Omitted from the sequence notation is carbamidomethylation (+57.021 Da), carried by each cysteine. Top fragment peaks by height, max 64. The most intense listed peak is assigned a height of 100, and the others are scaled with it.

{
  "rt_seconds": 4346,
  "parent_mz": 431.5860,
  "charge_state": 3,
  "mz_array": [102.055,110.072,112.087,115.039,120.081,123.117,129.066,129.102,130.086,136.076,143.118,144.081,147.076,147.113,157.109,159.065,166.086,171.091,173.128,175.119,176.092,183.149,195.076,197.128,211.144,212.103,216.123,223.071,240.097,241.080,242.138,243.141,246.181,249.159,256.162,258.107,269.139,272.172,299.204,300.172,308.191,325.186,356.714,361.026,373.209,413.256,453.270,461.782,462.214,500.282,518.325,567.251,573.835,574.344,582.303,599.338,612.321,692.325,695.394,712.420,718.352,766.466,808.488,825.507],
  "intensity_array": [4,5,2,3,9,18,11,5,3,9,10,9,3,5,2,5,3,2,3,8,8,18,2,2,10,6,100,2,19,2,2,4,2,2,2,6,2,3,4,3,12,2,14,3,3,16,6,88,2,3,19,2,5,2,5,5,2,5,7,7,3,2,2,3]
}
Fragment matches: y1 = 175.119, y2 = 272.172, y5 = 599.338, y5²⁺ = 300.172, y6 = 712.420, y6²⁺ = 356.714, y7 = 825.507, y7²⁺ = 413.256, y8²⁺ = 461.782, y8³⁺ = 308.191, y9²⁺ = 518.325, b2 = 258.107, y1-H2O = 157.109, y6-NH3 = 695.394, y8-NH3²⁺ = 453.270, y10-NH3²⁺ = 573.835, b2-H2O = 240.097, b2-NH3 = 241.080, a1 = 102.055, internal-LP-CO = 183.149, internal-LP = 211.144, imm. R-NH3 = 112.087
Possible sequences: {"EQLPILGNRPR": 0.99}
PTMs: none
Formula: C56H97N19O16
Share of listed intensity explained: 48%
Cleavages seen: 7 of 10
Protein: H-2 class II histocompatibility antigen gamma chain (Cd74, P04441)
Residues: 12-22
Measured neutral mass: 1291.736 Da

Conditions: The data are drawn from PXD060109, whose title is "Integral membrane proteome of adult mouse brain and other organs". Sample origin: Mus musculus. Recorded for this sample: genotype: wild type; material: spleen; extract: integral membrane fraction (carbonate-extracted); time: adult. The proteins underwent trypsin digestion.